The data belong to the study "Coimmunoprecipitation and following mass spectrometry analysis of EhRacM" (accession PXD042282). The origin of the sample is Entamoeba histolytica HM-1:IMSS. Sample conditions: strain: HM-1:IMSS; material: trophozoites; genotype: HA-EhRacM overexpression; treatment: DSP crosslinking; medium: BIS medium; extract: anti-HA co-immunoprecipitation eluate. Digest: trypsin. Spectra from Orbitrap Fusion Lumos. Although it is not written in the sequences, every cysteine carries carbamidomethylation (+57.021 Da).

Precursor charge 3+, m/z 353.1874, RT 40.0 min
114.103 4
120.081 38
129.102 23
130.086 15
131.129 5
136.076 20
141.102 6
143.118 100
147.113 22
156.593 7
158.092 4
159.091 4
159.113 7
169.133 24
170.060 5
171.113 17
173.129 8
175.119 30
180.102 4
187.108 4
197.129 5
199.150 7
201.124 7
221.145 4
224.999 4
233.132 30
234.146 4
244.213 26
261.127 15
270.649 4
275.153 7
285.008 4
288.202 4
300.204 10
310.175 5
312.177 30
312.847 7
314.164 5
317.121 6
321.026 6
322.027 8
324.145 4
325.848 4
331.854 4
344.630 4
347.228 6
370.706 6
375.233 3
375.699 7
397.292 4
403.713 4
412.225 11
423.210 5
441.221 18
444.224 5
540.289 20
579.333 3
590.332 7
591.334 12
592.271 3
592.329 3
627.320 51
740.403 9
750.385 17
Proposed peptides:
1. GLM[Oxidation]LSVEHR (0.99)
Share of listed intensity explained: 53%; Precursor neutral mass: 1056.540 Da; Order taken from the database: G1-L2
Peaks accounted for:
143.118  a2
156.593  y2^2
158.092  y1-NH3
159.113  int(SV-CO)
171.113  b2
173.129  int(LS-CO)
175.119  y1
187.108  int(SV)
201.124  int(LS)
233.132  int(LM[Oxidation]-CO)
261.127  int(LM[Oxidation])
270.649  y4^2
312.177  y2
314.164  y5^2
331.854  prec-CH4SO^3
370.706  y6^2
412.225  y7-CH4SO^2
423.210  y3-H2O
441.221  y3
444.224  y7^2
540.289  y4
627.320  y5
740.403  y6